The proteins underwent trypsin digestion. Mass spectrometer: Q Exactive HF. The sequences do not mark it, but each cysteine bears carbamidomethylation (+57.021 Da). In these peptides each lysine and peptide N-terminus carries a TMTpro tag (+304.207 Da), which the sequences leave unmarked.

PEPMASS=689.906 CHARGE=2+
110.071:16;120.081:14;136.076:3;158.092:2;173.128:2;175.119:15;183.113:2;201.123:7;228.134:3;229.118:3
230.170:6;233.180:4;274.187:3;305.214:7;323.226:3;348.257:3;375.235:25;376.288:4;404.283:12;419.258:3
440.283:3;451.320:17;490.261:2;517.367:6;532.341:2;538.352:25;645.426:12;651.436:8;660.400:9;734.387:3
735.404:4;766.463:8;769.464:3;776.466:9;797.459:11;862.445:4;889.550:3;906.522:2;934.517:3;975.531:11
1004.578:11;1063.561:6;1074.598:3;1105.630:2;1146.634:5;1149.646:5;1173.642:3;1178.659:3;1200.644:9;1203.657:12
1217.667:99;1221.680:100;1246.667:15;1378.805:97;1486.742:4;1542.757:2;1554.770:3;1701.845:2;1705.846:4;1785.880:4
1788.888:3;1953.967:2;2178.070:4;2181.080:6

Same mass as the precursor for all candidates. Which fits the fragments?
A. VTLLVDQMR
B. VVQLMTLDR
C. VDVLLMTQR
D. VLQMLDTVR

Option D: VLQMLDTVR.

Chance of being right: 99%
Labelled peaks: 158.092 y1-NH3 | 175.119 y1 | 274.187 y2 | 305.214 cleaved tag | 375.235 y3 | 376.288 a1 | 404.283 b1 | 490.261 y4 | 517.367 b2 | 645.426 b3 | 734.387 y6 | 776.466 b4 | 862.445 y7 | 889.550 b5 | 975.531 y8 | 1004.578 b6 | 1105.630 b7 | 1378.805 precursor